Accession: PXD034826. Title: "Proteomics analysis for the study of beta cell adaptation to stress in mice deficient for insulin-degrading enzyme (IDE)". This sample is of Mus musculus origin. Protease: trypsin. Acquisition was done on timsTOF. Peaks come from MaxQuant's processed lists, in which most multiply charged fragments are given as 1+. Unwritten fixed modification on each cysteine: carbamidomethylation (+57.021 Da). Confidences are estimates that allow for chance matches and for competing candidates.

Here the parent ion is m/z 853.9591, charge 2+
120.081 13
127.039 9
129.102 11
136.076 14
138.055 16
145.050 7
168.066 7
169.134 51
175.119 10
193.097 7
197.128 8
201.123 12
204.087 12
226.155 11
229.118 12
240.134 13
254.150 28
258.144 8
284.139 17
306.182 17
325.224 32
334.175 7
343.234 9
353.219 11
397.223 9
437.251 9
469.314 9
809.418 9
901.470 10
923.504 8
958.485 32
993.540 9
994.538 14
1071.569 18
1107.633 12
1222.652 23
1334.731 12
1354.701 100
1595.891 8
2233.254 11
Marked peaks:
901.470: y8
958.485: y9 +G
1071.569: y10 +L
1354.701: y12 +PW
254.150: b3 +VGP
353.219: b4 +V
129.102: a2
226.155: a3
325.224: a4
397.223: int. PWL
Peptide: VGPVPWLGPQTDEAIK, probable, 90%
Mods: none; Molecular formula: C79H123N19O23; Mass error: -0.2 ppm; Explained intensity: 41%; Backbone bonds with an ion: 5 of 15; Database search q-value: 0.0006; From protein: Ferrochelatase, mitochondrial (Fech, P22315); Residues: 304-319; Organism: Mus musculus; Order not shown by the fragments: V1-P3, P5-W6, P9-K16